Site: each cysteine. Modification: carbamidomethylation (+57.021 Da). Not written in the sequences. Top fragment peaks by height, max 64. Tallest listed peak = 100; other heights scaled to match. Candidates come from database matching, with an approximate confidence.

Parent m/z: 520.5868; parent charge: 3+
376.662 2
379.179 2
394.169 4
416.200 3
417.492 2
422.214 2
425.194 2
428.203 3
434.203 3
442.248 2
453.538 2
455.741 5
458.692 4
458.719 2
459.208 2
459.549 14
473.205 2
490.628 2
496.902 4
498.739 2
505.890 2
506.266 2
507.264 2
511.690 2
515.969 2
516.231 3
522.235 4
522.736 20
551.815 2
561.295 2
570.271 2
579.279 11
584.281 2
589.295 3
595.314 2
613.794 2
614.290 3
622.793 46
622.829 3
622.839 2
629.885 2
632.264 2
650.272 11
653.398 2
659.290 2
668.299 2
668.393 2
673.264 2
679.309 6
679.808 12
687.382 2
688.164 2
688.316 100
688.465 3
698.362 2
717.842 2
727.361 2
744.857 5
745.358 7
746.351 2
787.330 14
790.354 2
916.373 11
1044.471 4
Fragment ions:
mz,ion
434.203,y4
650.272,y6
787.330,y7
394.169,y7^2
916.373,y8
458.692,y8^2
1044.471,y9
522.736,y9^2
579.279,y10^2
622.793,y11^2
688.316,y12^2
744.857,y13^2
455.741,b8^2
632.264,y6-H2O
570.271,y10-H2O^2
613.794,y11-H2O^2
679.309,y12-H2O^2
679.808,y12-NH3^2
614.290,y11-H2O^2 M+1
745.358,y13^2 M+1
Best match: AIMSIKEHESGSDR
Posterior probability: 50%
Alternative assignments: AIMSLKEHESGSDR (prob. 25%); ALMSIKEHESGSDR (prob. 25%)
The sequence fits with Ile and with Leu.

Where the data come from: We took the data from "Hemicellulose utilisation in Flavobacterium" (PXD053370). Sample origin: Flavobacterium sp. F52. The sample: strain: DSM2064 (UW101); material: whole cells; medium: minimal A medium with glucose. Proteolysis was carried out with trypsin. For these measurements the instrument was Orbitrap Fusion.